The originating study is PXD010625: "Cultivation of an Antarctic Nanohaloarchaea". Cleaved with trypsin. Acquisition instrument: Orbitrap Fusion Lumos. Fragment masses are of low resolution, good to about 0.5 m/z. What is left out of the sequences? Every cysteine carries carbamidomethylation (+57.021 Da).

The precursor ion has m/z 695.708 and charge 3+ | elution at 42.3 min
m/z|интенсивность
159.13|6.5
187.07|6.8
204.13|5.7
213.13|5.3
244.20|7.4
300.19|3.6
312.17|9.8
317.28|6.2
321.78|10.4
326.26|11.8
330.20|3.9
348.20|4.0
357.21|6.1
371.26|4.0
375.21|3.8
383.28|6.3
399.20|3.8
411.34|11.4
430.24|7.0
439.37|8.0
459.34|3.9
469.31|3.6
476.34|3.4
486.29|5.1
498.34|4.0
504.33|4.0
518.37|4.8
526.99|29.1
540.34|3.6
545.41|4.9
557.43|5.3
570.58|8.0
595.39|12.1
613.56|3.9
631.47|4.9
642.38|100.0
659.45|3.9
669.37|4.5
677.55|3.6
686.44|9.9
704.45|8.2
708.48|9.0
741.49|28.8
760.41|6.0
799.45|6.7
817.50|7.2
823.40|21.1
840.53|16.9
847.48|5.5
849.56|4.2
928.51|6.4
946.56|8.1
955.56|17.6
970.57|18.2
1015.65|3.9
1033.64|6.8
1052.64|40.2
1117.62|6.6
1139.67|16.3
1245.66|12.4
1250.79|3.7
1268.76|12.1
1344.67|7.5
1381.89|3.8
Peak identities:
204.13 → y2+
317.28 → y3+
430.24 → y4+
545.41 → y5+
642.38 → y6+
321.78 → y6++
741.49 → y7+
371.26 → y7++
840.53 → y8+
955.56 → y9+
1052.64 → y10+
526.99 → y10++
1139.67 → y11+
570.58 → y11++
1268.76 → y12+
1381.89 → y13+
244.20 → b3+
357.21 → b4+
504.33 → b5+
704.45 → b7+
817.50 → b8+
946.56 → b9+
1033.64 → b10+
1245.66 → b12+
1344.67 → b13+
300.19 → y3-NH3+
486.29 → b5-H2O+
686.44 → b7-H2O+
799.45 → b8-H2O+
928.51 → b9-H2O+
1015.65 → b10-H2O+
476.34 → a5+
Plausible peptides:
- SVGLFAEIESPDVVPDLIGK (prob. 99%)
Modified residues: none
Formula: C95H153N21O31
Cleavages seen: 15 of 19
Order not shown by the fragments: S1-G3, A6-E7, G19-K20